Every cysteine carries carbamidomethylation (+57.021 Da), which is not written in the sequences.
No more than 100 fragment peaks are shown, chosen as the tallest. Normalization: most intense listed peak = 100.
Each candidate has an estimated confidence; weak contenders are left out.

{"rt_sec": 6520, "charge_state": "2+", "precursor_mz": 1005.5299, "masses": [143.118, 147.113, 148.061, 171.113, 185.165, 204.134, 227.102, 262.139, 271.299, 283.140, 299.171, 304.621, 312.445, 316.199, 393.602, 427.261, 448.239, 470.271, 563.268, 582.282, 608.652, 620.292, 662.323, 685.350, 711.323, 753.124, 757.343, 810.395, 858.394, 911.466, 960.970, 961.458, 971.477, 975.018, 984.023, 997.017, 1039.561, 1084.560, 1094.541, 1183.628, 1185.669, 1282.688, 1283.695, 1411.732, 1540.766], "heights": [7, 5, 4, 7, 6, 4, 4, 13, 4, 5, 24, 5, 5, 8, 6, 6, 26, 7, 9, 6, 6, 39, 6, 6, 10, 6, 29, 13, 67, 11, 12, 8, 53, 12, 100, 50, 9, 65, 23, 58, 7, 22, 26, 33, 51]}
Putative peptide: GLQK[+43.0058]EEVVLLTHGDSVDK, tentative, 55%; or [+43.0058]-GLQKEEVVLLTHGDSVDK, tentative, 40%
From protein: GMP synthase [glutamine-hydrolyzing] (GMPS, P49915)
Protein positions: 142-159
Protein's organism: Homo sapiens
What each peak is for the leading candidate: 143.12 [a2], 147.11 [y1], 171.11 [b2], 262.14 [y2], 299.17 [b3], 448.24 [y4], 470.27 [b4], 563.27 [y5], 582.28 [b5-NH3], 620.29 [y6], 711.32 [b6-NH3], 757.34 [y7], 810.40 [b7-NH3], 858.39 [y8], 911.47 [y16-H2O²⁺], 971.48 [y9], 997.02 [precursor-NH3²⁺], 1039.56 [b9], 1084.56 [y10], 1183.63 [y11], 1282.69 [y12], 1283.70 [y12 isotope], 1411.73 [y13], 1540.77 [y14]

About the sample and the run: Sampled organism(s): Homo sapiens. enzyme=trypsin. For these spectra the fragmentation method was HCD.